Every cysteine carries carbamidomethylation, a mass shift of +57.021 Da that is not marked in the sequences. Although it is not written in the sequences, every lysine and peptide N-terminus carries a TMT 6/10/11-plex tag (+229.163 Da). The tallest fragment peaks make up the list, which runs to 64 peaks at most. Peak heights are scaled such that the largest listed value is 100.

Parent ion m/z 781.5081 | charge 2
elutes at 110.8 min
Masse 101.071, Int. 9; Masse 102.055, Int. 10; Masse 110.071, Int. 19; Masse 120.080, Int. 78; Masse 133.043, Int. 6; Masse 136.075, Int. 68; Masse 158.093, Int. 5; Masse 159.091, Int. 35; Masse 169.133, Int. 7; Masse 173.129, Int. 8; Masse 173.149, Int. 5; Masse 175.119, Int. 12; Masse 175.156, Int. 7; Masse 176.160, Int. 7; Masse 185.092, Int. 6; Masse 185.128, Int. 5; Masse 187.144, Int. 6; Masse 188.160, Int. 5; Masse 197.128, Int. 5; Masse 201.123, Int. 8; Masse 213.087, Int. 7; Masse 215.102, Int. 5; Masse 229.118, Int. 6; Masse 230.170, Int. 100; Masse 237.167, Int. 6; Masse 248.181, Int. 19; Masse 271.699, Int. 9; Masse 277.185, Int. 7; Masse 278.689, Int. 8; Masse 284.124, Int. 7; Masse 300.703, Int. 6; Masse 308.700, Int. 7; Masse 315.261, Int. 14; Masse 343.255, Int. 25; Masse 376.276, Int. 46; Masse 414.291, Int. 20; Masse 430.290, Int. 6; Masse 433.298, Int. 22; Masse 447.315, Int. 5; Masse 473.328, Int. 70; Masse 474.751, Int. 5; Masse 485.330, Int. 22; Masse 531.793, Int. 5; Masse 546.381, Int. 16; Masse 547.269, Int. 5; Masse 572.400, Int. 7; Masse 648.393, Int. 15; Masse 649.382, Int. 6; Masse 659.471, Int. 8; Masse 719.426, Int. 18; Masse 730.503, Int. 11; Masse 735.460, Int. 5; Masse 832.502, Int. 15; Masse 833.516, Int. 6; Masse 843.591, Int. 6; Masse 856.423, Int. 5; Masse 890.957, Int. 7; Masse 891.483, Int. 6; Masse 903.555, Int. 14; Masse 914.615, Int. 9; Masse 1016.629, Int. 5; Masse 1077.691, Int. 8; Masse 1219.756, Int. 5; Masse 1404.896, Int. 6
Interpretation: IAAYALALLGK
How sure: 99%
Mods: only the fixed ones | Theoretical neutral mass: 1561.0009 Da | Precursor mass error: +0.5 ppm | Share of listed intensity explained: 48% | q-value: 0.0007 | Observed mass: 1561.002 Da | Termini: one end was not made by the enzyme | Residues the ladder does not order: none
Peak identities:
Masse 101.071, Int. 9 = n/a; Masse 102.055, Int. 10 = n/a; Masse 110.071, Int. 19 = n/a; Masse 120.080, Int. 78 = n/a; Masse 133.043, Int. 6 = n/a; Masse 136.075, Int. 68 = Y immonium; Masse 158.093, Int. 5 = n/a; Masse 159.091, Int. 35 = n/a; Masse 169.133, Int. 7 = n/a; Masse 173.129, Int. 8 = n/a; Masse 173.149, Int. 5 = n/a; Masse 175.119, Int. 12 = n/a; Masse 175.156, Int. 7 = n/a; Masse 176.160, Int. 7 = n/a; Masse 185.092, Int. 6 = n/a; Masse 185.128, Int. 5 = n/a; Masse 187.144, Int. 6 = n/a; Masse 188.160, Int. 5 = n/a; Masse 197.128, Int. 5 = n/a; Masse 201.123, Int. 8 = n/a; Masse 213.087, Int. 7 = n/a; Masse 215.102, Int. 5 = n/a; Masse 229.118, Int. 6 = n/a; Masse 230.170, Int. 100 = whole tag; Masse 237.167, Int. 6 = n/a; Masse 248.181, Int. 19 = n/a; Masse 271.699, Int. 9 = n/a; Masse 277.185, Int. 7 = n/a; Masse 278.689, Int. 8 = n/a; Masse 284.124, Int. 7 = n/a; Masse 300.703, Int. 6 = n/a; Masse 308.700, Int. 7 = n/a; Masse 315.261, Int. 14 = a1+; Masse 343.255, Int. 25 = b1+; Masse 376.276, Int. 46 = y1+; Masse 414.291, Int. 20 = b2+; Masse 430.290, Int. 6 = n/a; Masse 433.298, Int. 22 = y2+; Masse 447.315, Int. 5 = n/a; Masse 473.328, Int. 70 = n/a; Masse 474.751, Int. 5 = n/a; Masse 485.330, Int. 22 = b3+; Masse 531.793, Int. 5 = n/a; Masse 546.381, Int. 16 = y3+; Masse 547.269, Int. 5 = n/a; Masse 572.400, Int. 7 = n/a; Masse 648.393, Int. 15 = b4+; Masse 649.382, Int. 6 = n/a; Masse 659.471, Int. 8 = y4+; Masse 719.426, Int. 18 = b5+; Masse 730.503, Int. 11 = y5+; Masse 735.460, Int. 5 = n/a; Masse 832.502, Int. 15 = b6+; Masse 833.516, Int. 6 = n/a; Masse 843.591, Int. 6 = y6+; Masse 856.423, Int. 5 = n/a; Masse 890.957, Int. 7 = n/a; Masse 891.483, Int. 6 = n/a; Masse 903.555, Int. 14 = b7+; Masse 914.615, Int. 9 = y7+; Masse 1016.629, Int. 5 = b8+; Masse 1077.691, Int. 8 = y8+; Masse 1219.756, Int. 5 = y10+; Masse 1404.896, Int. 6 = n/a

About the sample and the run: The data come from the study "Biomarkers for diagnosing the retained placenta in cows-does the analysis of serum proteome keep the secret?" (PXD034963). Organism of origin: Bos taurus. Recorded for this sample: material: serum; time: 12-24 h after calving; mixed groups: retained placenta and physiologic puerperium samples plus pooled internal standard. The protein sample was treated with trypsin for digestion. MS instrument: Q Exactive.